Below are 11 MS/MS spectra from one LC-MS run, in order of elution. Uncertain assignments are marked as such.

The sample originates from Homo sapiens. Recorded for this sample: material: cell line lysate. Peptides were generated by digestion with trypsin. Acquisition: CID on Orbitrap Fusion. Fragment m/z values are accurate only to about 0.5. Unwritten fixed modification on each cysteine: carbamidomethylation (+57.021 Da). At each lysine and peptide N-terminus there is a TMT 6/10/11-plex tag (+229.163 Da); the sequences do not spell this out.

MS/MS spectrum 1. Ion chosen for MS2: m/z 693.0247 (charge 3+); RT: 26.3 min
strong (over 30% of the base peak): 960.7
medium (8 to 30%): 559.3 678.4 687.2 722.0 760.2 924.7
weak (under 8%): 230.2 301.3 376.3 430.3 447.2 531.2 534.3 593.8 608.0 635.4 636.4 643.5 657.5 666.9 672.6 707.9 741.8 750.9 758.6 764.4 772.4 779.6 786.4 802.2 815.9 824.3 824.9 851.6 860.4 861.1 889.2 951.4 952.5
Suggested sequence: AEEWGVQYVETSAK plus a sodium ion in place of a proton (+21.982 Da), site not determined (prob. 90%)
Species: Homo sapiens
Peak labels:
301.3 → b1
376.3 → y1
447.2 → y2
531.2 → a3
534.3 → y3
559.3 → b3
635.4 → y4
636.4 → y4+i
666.9 → y10^2
687.2 → parent-H2O^3
722.0 → b10^2
760.2 → y11^2
772.4 → b11^2
786.4 → y5
851.6 → b13^2
889.2 → y13^2

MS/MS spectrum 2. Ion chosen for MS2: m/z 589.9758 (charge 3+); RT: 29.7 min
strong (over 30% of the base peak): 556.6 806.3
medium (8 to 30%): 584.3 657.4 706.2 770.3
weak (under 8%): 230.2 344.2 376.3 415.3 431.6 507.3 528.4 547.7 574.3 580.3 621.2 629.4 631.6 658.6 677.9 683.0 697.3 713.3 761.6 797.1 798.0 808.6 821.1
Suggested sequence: no peptide assigned

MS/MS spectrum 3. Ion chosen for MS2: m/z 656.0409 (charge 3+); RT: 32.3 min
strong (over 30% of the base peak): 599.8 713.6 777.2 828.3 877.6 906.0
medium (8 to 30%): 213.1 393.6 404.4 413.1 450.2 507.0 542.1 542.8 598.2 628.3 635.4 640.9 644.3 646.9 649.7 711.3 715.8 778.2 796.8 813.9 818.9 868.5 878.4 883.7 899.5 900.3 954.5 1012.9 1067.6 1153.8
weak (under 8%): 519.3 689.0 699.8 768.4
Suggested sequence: RFGVPIIADGGIQTVGH (prob. 99%)
Chemical formula: C86[13C]4H145N24[15N]O24; Bonds covered: 11 of 16; Species: Homo sapiens
Peak labels:
213.1 → y2
413.1 → y4
450.2 → b6^2
507.0 → b7^2
542.8 → b8^2
599.8 → b9^2
628.3 → b10^2
689.0 → y14^2
711.3 → y7
713.6 → b12^2
777.2 → b13^2
828.3 → b14^2
868.5 → b15-H2O^2
877.6 → b15^2
883.7 → y9
899.5 → b6
906.0 → b16^2
954.5 → y10
1012.9 → b7
1067.6 → y11

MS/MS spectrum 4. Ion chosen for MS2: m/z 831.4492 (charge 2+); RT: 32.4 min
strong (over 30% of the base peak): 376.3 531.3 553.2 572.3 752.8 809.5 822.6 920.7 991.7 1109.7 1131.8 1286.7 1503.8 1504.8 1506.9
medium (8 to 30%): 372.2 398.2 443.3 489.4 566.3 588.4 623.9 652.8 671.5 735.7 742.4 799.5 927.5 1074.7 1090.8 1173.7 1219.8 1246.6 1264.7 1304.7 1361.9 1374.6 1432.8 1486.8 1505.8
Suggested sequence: unknown

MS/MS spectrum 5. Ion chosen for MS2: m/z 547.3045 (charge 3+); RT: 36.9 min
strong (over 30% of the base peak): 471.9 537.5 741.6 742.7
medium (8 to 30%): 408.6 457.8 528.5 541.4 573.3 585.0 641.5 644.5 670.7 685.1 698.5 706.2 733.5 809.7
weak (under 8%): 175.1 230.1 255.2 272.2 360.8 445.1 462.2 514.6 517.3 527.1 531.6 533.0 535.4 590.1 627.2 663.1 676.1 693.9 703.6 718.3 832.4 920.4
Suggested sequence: ASGQAFELILSPR with a sodium ion in place of a proton (+21.982 Da) (unlocalised) (prob. 90%)
Species: Homo sapiens
Peak labels:
175.1 → y1
272.2 → y2
445.1 → b3
471.9 → b7^2
528.5 → b8^2
541.4 → parent-H2O^3
573.3 → b4
585.0 → b9^2
641.5 → b10^2
644.5 → b5
670.7 → y12^2
685.1 → b11^2
698.5 → y6
733.5 → b12^2
832.4 → y7-NH3

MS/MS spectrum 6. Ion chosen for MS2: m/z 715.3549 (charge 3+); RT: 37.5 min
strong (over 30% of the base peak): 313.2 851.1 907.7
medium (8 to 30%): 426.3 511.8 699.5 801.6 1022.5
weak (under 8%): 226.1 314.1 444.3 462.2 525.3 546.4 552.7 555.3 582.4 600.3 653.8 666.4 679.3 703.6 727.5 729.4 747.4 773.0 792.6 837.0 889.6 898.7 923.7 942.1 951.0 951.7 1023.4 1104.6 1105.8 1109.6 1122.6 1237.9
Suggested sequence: ICYQEVSQCFGVLSS(-18.01)R (prob. 60%); alternatively ICYQEVSQCFGVLS(-18.01)SR (prob. 25%)
The peaks do not settle the modification site.
Species: Homo sapiens
Peak labels (first sequence):
226.1 → y2-H2O
313.2 → y3-H2O
426.3 → y4-H2O
444.3 → y4
511.8 → b6^2
582.4 → y6-H2O
600.3 → y6
666.4 → b3
699.5 → b9^2
729.4 → y7-H2O
747.4 → y7
773.0 → b10^2
792.6 → b11-H2O^2
801.6 → b11^2
851.1 → b12^2
907.7 → b13^2
951.0 → b14^2
1022.5 → b6
1023.4 → b6+i
1104.6 → y10-H2O
1109.6 → b7
1122.6 → y10

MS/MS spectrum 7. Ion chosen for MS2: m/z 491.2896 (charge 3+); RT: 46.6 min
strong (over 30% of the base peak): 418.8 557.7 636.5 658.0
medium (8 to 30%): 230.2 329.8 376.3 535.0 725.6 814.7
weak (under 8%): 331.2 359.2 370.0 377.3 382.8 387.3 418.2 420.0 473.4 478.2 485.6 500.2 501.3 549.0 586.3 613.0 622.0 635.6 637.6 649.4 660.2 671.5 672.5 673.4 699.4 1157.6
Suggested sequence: unidentified

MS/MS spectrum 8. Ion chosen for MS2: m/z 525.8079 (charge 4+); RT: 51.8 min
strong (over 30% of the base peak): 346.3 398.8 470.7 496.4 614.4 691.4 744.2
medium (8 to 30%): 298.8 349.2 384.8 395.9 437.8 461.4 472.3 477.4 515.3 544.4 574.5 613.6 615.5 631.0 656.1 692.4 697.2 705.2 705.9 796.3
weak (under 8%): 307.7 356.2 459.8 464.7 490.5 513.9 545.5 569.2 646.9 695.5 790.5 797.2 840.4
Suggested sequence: ALTVPELTQQVFD(-18.01)AK (prob. 85%)
Chemical formula: C91[13C]8H160N20[15N]2O27; Bonds covered: 9 of 14; Species: Homo sapiens
Peak labels:
346.3 → y4^2
395.9 → y5^2
459.8 → y6^2
477.4 → b7^2
515.3 → b3
544.4 → y3
545.5 → y3+i
574.5 → y8^2
614.4 → b4
615.5 → b4+i
631.0 → y9^2
646.9 → b10-H2O^2
656.1 → b10^2
691.4 → y4
692.4 → y4+i
695.5 → y10^2
705.9 → b11^2
744.2 → y11^2
790.5 → y5
840.4 → b6

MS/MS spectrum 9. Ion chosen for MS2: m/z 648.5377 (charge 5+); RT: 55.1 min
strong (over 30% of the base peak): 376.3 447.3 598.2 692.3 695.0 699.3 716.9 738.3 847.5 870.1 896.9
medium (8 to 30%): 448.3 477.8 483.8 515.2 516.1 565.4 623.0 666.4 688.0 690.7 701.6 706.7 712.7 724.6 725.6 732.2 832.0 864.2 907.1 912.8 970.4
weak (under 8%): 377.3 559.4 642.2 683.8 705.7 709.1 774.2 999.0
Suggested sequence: SGPFGQIFRPDNFVFGQS(-18.01)GAGNNWAK (prob. 30%)
Peak labels:
376.3 → y1
377.3 → y1+i
447.3 → y2
448.3 → y2+i
724.6 → y12^2
774.2 → y13^2
896.9 → b14^2
970.4 → b15^2
999.0 → b16^2

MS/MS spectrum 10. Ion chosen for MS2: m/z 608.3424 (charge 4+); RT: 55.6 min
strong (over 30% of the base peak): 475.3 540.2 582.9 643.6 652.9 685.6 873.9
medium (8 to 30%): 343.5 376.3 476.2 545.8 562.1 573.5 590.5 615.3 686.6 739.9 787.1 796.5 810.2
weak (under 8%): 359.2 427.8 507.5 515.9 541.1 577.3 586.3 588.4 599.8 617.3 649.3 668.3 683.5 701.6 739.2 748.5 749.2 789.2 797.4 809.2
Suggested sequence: VPAGNWVLIEGVDQPIVK and a calcium ion in place of two protons (+37.947 Da), position not fixed by the fragments (prob. 40%)
Peak labels:
343.5 → y4^2
376.3 → y1
475.3 → y2
476.2 → y2+i
562.1 → y8^2
588.4 → y3
590.5 → b9^2
668.3 → b5
685.6 → y4
686.6 → y4+i
739.9 → y11^2
789.2 → y12^2
796.5 → y5-NH3
797.4 → y5-NH3+i
873.9 → b14^2

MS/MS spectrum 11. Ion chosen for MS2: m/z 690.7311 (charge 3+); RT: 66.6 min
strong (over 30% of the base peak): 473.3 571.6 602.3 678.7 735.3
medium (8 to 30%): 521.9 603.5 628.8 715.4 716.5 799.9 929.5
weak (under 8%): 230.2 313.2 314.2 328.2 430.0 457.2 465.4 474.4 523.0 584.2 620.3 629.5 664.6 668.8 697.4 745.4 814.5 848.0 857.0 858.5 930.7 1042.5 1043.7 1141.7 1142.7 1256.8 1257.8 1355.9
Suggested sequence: SLADELALVDVLED(-18.01)K (prob. 90%)
Chemical formula: C87[13C]8H158N18[15N]2O30; Bonds covered: 8 of 14; Species: Homo sapiens
Peak labels:
473.3 → y2
474.4 → y2+i
521.9 → b8^2
571.6 → y8^2 or b9^2
602.3 → y3
603.5 → y3+i
628.8 → b10^2
678.7 → b11^2
715.4 → y4
716.5 → y4+i
735.3 → b12^2
745.4 → b5
799.9 → b13^2
814.5 → y5
848.0 → b14^2
858.5 → b6
929.5 → y6 or b7
1042.5 → b8
1043.7 → b8+i
1256.8 → b10
1257.8 → b10+i
1355.9 → b11